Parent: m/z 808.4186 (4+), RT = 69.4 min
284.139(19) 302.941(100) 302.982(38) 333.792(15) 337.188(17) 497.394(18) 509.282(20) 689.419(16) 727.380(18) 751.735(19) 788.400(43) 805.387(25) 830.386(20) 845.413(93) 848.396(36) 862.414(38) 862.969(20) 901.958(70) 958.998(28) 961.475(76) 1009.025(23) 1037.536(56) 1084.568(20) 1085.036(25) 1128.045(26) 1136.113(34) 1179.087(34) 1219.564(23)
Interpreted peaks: 509.282 = y9^2 | 788.400 = y14^2 | 830.386 = b9-H2O | 845.413 = y15^2 | 848.396 = b9 | 901.958 = y16^2 | 961.475 = b10 | 1009.025 = y18^2 | 1037.536 = y19^2
Candidates:
#1 EGDAHPLGALPVGTLINNVESEPGRGAQYIR, good, 90%
Formula: C140H224N42O46; Monoisotopic mass: 3229.6480 Da; Cleavages seen: 8 of 30; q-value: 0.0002; Source protein: Large ribosomal subunit protein uL2m (MRPL2, Q5T653); Protein positions: 178-208; Neutral mass: 3229.645 Da; Residues the ladder does not order: E1-A9, P11-V12, T14-L15, N18-E22, P23-R31

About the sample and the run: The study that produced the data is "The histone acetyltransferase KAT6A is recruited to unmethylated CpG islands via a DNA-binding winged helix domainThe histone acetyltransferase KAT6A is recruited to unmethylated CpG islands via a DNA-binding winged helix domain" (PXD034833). The material is from Homo sapiens. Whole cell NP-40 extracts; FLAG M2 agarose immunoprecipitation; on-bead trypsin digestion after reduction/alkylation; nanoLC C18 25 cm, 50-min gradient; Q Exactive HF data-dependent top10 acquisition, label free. Recorded for this sample: strain: HEK293; material: cells; extract: FLAG immunoprecipitation. Digest: trypsin. The instrument was Q Exactive HF, and the fragmentation method was HCD.